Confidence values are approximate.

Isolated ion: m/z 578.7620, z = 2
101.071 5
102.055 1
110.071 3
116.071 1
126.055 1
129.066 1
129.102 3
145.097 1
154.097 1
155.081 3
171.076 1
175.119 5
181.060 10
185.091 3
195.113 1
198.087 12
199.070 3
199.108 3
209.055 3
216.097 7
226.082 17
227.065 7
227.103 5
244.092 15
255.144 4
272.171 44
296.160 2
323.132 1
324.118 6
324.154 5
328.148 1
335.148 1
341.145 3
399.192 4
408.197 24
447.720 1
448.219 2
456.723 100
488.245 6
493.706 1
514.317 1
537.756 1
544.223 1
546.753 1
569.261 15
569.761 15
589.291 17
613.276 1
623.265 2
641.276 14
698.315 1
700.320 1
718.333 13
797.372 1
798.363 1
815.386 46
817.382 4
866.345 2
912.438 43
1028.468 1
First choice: QDPPETSEPR as its M+1 isotope [90%]
Mods: none; Chemical formula: C47H74N14O20; Monoisotopic mass: 1154.5204 Da; Intensity explained: 87%; Backbone bonds with an ion: 7 of 9; Neutral mass: 1155.509 Da (M+1 peak)
Fragment assignments: 101.071 (a1), 102.055 (imm(E)), 175.119 (y1), 195.113 (int. PP), 199.108 (int. PE-CO), 216.097 (a2), 226.082 (b2-H2O), 227.065 (b2-NH3), 227.103 (int. PE), 244.092 (b2), 255.144 (y2-NH3), 272.171 (y2), 323.132 (b3-H2O), 324.118 (b3-NH3), 324.154 (int. PPE), 328.148 (int. PET), 341.145 (b3), 399.192 (y7-H2O(2+)), 408.197 (y7(2+)), 447.720 (y8-H2O(2+)), 448.219 (y8-H2O(2+) iso1), 456.723 (y8(2+)), 488.245 (y4), 544.223 (int. PETSE), 569.261 (precursor-H2O(2+)), 569.761 (precursor-H2O(2+) iso1), 589.291 (y5), 641.276 (int. PPETSE), 700.320 (y6-H2O), 718.333 (y6), 797.372 (y7-H2O), 798.363 (y7-NH3), 815.386 (y7), 866.345 (b8-H2O), 912.438 (y8)

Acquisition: The sample comes from Homo sapiens. The sample: fraction: 08. Proteolysis was carried out with trypsin. The method of fragmentation was HCD.